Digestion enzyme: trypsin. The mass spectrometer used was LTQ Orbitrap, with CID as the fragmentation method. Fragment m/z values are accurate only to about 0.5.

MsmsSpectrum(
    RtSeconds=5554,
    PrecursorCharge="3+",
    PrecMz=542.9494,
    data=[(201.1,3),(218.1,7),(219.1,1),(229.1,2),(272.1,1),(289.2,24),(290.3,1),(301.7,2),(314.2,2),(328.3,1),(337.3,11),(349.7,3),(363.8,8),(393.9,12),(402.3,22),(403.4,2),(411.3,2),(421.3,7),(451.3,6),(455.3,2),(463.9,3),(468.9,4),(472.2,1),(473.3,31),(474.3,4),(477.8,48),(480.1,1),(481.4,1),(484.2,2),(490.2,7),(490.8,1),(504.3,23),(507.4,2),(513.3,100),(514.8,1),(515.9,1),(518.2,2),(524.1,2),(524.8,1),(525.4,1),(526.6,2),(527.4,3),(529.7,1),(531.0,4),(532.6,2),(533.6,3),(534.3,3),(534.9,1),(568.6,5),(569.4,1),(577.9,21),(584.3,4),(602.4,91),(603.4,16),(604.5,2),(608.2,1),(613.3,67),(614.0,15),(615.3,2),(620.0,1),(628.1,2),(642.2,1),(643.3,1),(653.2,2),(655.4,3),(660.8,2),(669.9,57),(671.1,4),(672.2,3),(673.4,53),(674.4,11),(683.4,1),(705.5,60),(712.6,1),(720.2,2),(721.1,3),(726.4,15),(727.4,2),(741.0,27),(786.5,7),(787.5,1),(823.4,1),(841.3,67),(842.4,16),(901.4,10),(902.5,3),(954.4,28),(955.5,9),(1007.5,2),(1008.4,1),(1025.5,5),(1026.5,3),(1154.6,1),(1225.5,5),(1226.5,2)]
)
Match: (pyro)-QTDRELDLAEALAAK - secure
Precursor error: +0.2 ppm | Explained intensity: 89% | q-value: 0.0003 | Observed mass: 1625.826 Da | Residues the ladder does not order: Q1-R4, E5-L6
Peak identities: 201.1 -> y(2)-NH3; 218.1 -> y(2); 289.2 -> y(3); 301.7 -> y(6)++; 337.3 -> y(7)++; 363.8 -> b(6)++; 393.9 -> y(8)++; 402.3 -> y(4); 403.4 -> y(4) M+1; 421.3 -> b(7)++; 451.3 -> y(9)++; 455.3 -> y(5)-H2O; 473.3 -> y(5); 474.3 -> y(5) M+1; 477.8 -> b(8)++; 484.2 -> b(4); 504.3 -> b(9)-H2O++; 513.3 -> b(9)++; 577.9 -> b(10)++; 584.3 -> y(6)-H2O; 602.4 -> y(6); 603.4 -> y(6) M+1; 613.3 -> b(5) or b(11)++; 655.4 -> y(7)-H2O; 669.9 -> b(12)++; 673.4 -> y(7); 674.4 -> y(7) M+1; 705.5 -> b(13)++; 726.4 -> b(6); 727.4 -> b(6) M+1; 741.0 -> b(14)++; 786.5 -> y(8); 787.5 -> y(8) M+1; 841.3 -> b(7); 842.4 -> b(7) M+1; 901.4 -> y(9); 902.5 -> y(9) M+1; 954.4 -> b(8); 955.5 -> b(8) M+1; 1025.5 -> b(9); 1026.5 -> b(9) M+1; 1154.6 -> b(10); 1225.5 -> b(11); 1226.5 -> b(11) M+1